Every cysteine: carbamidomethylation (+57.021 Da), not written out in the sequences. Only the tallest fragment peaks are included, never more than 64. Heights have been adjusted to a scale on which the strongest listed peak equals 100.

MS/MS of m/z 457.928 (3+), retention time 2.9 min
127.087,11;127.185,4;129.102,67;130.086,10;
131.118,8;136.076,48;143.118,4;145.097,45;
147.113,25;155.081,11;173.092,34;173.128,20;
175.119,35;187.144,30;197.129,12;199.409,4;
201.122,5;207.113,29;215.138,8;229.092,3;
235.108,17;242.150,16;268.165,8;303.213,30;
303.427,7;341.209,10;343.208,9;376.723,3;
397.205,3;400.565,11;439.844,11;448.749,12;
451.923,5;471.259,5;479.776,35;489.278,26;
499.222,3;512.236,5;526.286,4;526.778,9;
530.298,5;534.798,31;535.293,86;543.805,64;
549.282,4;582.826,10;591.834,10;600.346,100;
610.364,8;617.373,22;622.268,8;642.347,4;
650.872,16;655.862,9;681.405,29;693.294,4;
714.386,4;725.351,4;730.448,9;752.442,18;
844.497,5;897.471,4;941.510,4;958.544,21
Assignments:
y1 +R 175.12
y2 +K 303.21
y4 +GE 489.28
y5 +K 617.37
y7 +NL 844.50
y8 +N 958.54
y8++ 479.78
y9++ +Q 543.81
y10++ +L 600.35
y10+++ 400.57
y11++ +T 650.87
b2 +AT 173.09
y8-NH3 941.51
y9-H2O++ 534.80
y10-NH3++ 591.83
b2-H2O 155.08
b3-H2O 268.17
b4-NH3 397.21
b10-H2O++ 526.29
b10-NH3++ 526.78
a2 145.10
parent-H2O+++ 451.92
TL-CO internal 187.14
TL-H2O internal 197.13
TL internal 215.14
NN internal 229.09
LQ internal 242.15
Putative IDs:
  ATLQNNLKGEKR, almost certain
Matched intensity: 53%
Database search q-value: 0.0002
Observed mass: 1370.762 Da
Order not fixed by the main ion series: N6-L7, G9-E10

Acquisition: Proteins were proteolysed with trypsin. The spectra were recorded with HCD fragmentation.